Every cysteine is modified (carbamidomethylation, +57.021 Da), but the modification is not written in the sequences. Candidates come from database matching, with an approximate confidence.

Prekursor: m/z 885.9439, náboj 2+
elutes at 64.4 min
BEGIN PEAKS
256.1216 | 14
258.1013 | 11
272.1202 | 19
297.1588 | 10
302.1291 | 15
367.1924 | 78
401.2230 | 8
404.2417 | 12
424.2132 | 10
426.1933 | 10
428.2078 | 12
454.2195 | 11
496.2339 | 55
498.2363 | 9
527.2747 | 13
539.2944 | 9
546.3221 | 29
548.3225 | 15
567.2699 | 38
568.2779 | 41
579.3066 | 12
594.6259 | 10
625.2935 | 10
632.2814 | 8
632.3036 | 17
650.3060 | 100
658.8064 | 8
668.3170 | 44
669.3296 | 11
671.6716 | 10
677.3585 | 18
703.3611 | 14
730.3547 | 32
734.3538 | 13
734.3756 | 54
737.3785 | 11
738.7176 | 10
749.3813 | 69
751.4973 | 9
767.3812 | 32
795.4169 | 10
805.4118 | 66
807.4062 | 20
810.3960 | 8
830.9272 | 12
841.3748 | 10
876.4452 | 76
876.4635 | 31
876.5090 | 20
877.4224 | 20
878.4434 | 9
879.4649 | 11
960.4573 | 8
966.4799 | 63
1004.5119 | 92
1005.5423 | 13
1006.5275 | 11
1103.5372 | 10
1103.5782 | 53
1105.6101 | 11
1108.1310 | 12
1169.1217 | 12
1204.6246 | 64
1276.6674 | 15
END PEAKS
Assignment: [Gln->pyro-Glu]-QALAEATVQAAGMAATGVK
Conf.: confident
Alternatives: n/a
PTMs: cyclisation to pyroglutamate on the N-terminus
Formula: C75H127N21O26S
Calculated mass: 1769.8982 Da
Precursor error: -14.1 ppm
Intensity explained: 61%
Backbone bonds with an ion: 11 of 18
Order not shown by the fragments: Q1-A4, T16-K19
Peaks accounted for: int AEA (272.1202), int EAT (302.1291), b4 (367.1924), y4 (404.2417), b5 (496.2339), y6 (546.3221), b6 (567.2699), b7-H2O (650.3060), b7 (668.3170), y7 (677.3585), y8 (734.3756), b8-H2O (749.3813), b8 (767.3812), y9 (805.4118), y10 (876.4635), precursor-NH3^2+ (877.4224), b10 (966.4799), y11 (1004.5119), y12 (1103.5782), y13 (1204.6246)

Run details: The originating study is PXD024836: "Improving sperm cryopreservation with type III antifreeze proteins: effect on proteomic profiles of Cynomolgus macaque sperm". Recorded for this sample: organism: Macaca fascicularis; material: sperm. enzyme=trypsin. Recorded on timsTOF Pro.